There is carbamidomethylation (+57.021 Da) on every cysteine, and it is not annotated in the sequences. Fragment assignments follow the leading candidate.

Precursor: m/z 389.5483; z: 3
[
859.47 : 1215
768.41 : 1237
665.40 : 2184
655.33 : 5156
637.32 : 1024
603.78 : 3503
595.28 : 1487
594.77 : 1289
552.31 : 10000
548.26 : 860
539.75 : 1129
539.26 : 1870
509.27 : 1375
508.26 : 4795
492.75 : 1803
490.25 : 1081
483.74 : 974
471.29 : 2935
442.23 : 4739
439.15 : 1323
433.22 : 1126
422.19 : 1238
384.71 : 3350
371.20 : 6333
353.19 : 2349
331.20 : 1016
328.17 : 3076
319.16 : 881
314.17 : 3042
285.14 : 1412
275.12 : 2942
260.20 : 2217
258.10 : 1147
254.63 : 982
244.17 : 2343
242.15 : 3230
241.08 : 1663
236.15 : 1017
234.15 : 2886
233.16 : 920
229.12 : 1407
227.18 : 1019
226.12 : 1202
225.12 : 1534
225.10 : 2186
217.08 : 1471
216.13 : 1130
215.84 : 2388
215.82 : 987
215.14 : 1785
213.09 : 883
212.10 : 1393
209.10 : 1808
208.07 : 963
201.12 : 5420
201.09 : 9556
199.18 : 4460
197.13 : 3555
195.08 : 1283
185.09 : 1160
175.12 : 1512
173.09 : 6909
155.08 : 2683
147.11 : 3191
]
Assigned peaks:
mz,ion
147.11,y1 +K
260.20,y2 +L
471.29,y4 +PN
236.15,y4^2
859.47,y7 +WTT
490.25,y8-NH3^2
Plausible peptides: {"VAHWTTPNLK": 0.90}
Precursor error: -1.1 ppm
Matched intensity: 8%
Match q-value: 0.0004
Likely co-fragmented peptide: AELQETDLFHHSK (4+, m/z 389.44): b2 201.09, y2 234.15, b3 314.17, y3 371.20, b4 442.23, y4 508.26, y5 655.33, y6 768.41

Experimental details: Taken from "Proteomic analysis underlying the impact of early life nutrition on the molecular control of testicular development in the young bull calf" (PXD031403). The analysed material came from Bos taurus. Testis tissue homogenized, digested with PreOmics iST kit; label-free DDA on Q Exactive HF-X with M-Class UPLC, C18 column, 85 min gradient. Experimental condition: material: testes parenchyma. Protease: trypsin. The peptide ions were fragmented by HCD.